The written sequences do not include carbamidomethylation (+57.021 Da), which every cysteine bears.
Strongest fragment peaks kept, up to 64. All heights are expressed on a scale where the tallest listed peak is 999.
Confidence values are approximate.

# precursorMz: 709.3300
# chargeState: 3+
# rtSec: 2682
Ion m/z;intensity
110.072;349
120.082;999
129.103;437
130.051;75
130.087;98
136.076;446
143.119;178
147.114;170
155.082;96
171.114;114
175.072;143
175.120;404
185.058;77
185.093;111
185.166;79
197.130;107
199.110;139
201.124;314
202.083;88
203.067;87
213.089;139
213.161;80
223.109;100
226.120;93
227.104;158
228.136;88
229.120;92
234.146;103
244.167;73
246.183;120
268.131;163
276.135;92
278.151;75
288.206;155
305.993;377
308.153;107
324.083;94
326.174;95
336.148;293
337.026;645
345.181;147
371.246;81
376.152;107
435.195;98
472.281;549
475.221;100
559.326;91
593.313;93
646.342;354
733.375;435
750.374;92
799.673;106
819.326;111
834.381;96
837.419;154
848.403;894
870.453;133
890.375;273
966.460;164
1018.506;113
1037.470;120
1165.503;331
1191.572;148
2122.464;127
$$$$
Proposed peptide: FAMMHGGTGFAGIDSSSPEVK (confidence 0.90)
Chemical formula: C92H140N24O30S2 | Calculated mass: 2124.9609 Da | Precursor mass error: +3.4 ppm | Bond coverage: 9 of 20 | Protein: Poly(rC)-binding protein 1 (PCBP1, Q15365) | Location: 248-268 | Taxon: Homo sapiens | Order not fixed by the main ion series: F1-G9, F10-A11, P18-E19
Ions assigned:
110.072	immonium H
120.082	immonium F
129.103	y1-H2O
130.087	y1-NH3
147.114	y1
246.183	y2
276.135	GFA internal
326.174	PEV internal
472.281	y4
646.342	y6
733.375	y7
848.403	y8
890.375	b9
1018.506	y10
1165.503	b12

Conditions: Sample species: Homo sapiens. Precursors were fragmented using HCD.